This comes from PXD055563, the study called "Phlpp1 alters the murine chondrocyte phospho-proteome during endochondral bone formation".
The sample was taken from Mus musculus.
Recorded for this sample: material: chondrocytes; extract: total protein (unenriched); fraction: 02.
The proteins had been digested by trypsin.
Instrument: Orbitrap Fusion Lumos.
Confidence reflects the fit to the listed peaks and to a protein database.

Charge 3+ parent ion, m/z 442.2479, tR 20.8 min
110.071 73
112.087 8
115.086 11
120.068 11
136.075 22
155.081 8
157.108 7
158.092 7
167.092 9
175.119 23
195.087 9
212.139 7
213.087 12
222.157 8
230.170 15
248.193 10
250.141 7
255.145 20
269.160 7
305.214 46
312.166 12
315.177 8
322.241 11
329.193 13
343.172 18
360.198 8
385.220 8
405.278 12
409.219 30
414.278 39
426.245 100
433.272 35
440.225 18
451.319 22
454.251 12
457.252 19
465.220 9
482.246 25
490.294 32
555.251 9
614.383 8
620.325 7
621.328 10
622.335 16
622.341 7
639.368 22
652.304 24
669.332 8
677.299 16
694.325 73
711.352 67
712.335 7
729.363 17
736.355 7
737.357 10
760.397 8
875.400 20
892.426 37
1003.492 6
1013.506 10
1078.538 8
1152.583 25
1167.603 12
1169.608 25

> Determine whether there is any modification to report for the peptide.
Yes. What should be reported: a TMTpro tag on K8.

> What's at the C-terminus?
Lysine (K).

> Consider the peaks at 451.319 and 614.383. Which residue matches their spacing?
The gap amounts to 163.064; the matching residue is tyrosine (Y) at residue mass 163.063.

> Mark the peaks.
112.087 imm(R-NH3) | 136.075 imm(Y) | 250.141 b4++ | 305.214 cleaved tag | 315.177 a3+ | 343.172 b3+ | 440.225 internal GERP | 451.319 y1+ | 482.246 b4-NH3+ | 614.383 y2+ | 694.325 b6-NH3+ | 711.352 b6+

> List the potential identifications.
RGERPDYK[TMTpro]
Confidence in the match: 0.95

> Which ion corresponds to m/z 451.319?
m/z 451.319 is y1+: the last residue (K), charge 1+.

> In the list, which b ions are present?
b3, b4 and b6.

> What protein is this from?
Serine/arginine repetitive matrix protein 2 (Srrm2, Q8BTI8), residues 30 to 37.